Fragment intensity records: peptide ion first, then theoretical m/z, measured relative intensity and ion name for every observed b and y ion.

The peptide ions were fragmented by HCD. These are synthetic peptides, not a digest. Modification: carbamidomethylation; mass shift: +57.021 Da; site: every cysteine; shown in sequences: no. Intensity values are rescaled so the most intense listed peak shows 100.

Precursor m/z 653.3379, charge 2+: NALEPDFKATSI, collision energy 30
186.087|61.0 (b2)
299.171|100.0 (b3)
428.214|27.0 (b4)
439.735|27.0 (y8^2+)
519.314|8.0 (y5)
666.382|15.0 (y6)
781.409|5.0 (y7)
787.362|1.0 (b7)
878.462|90.0 (y8)
986.494|2.0 (b9)
1007.504|18.0 (y9)
1120.589|8.0 (y10)

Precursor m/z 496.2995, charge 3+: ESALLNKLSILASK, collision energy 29
147.113|15.0 (y1)
217.082|7.0 (b2)
234.145|35.0 (y2)
288.119|6.0 (b3)
305.182|42.0 (y3)
366.237|2.0 (y7^2+)
418.266|60.0 (y4)
430.284|18.0 (y8^2+)
487.306|66.0 (y9^2+)
531.350|30.0 (y5)
543.848|100.0 (y10^2+)
600.390|45.0 (y11^2+)
618.382|86.0 (y6)
635.908|37.0 (y12^2+)
679.424|12.0 (y13^2+)
731.466|52.0 (y7)
859.561|14.0 (y8)
973.604|11.0 (y9)
1086.688|2.0 (y10)

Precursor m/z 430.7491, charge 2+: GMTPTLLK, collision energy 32
147.113|35.0 (y1)
189.069|41.0 (b2)
260.197|29.0 (y2)
286.194|36.0 (y5^2+)
290.117|15.0 (b3)
336.718|8.0 (y6^2+)
373.281|19.0 (y3)
402.238|8.0 (y7^2+)
474.329|26.0 (y4)
571.381|100.0 (y5)
672.429|64.0 (y6)

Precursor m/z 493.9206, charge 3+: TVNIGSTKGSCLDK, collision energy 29
147.113|15.0 (y1)
201.123|36.0 (b2)
262.140|11.0 (y2)
315.166|12.0 (b3)
375.224|3.0 (y3)
404.205|1.0 (y7^2+)
429.738|4.0 (b9^2+)
454.729|3.0 (y8^2+)
498.245|7.0 (y9^2+)
526.756|49.0 (y10^2+)
535.254|3.0 (y4)
583.298|28.0 (y11^2+)
609.811|1.0 (b12^2+)
622.286|6.0 (y5)
640.319|100.0 (y12^2+)
679.308|28.0 (y6)
689.853|12.0 (y13^2+)
807.403|7.0 (y7)
858.468|7.0 (b9)
908.451|7.0 (y8)
995.483|8.0 (y9)
1052.504|41.0 (y10)

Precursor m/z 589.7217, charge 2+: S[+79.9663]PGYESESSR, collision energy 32
175.119|12.0 (y1)
265.058|8.0 (b2)
322.080|3.0 (b3)
349.183|6.0 (y3)
429.185|4.0 (y7^2+)
478.226|5.0 (y4)
506.223|23.0 (y9^2+)
565.258|32.0 (y5)
694.300|38.0 (y6)
857.364|100.0 (y7)
914.385|24.0 (y8)
1011.438|2.0 (y9)

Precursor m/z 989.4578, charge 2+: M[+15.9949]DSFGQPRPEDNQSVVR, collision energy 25
175.119|13.6 (y1)
702.389|40.9 (y6)
817.416|4.5 (y7)
858.427|100.0 (y15^2+)
1276.526|22.7 (b11)